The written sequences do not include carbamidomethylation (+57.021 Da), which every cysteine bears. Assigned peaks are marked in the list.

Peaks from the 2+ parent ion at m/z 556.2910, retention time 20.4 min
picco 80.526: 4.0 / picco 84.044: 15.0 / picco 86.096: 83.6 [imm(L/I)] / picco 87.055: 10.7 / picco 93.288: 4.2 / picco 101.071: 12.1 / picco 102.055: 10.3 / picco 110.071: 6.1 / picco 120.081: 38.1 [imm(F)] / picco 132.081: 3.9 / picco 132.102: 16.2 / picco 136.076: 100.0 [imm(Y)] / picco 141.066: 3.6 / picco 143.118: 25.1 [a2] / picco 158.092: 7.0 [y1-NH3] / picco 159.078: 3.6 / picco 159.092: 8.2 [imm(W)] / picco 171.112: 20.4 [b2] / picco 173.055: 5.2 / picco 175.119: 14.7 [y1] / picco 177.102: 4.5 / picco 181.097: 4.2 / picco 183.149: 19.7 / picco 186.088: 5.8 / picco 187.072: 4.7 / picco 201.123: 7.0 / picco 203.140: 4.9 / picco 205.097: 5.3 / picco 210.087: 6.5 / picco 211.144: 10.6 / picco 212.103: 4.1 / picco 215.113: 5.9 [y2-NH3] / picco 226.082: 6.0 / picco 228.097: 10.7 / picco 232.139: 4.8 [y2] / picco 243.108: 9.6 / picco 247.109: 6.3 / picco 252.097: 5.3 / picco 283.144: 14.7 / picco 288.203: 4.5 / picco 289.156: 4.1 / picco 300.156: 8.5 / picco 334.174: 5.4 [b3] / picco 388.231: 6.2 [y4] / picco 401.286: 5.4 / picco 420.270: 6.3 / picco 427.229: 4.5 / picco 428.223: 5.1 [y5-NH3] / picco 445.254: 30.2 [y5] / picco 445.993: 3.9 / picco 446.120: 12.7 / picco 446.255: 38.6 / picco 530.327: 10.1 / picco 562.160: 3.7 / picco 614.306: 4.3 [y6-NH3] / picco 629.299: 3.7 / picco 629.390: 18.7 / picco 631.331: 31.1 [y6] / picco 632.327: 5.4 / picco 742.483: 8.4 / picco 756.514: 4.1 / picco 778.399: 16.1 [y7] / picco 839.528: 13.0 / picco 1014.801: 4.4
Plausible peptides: {"GLYFWGGVGR": "90%"}
Formula: C54H74N14O12
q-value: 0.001
Neutral mass: 1110.567 Da

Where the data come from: Proteolytic enzyme: trypsin. Fragmentation by HCD; spectra measured on Q Exactive.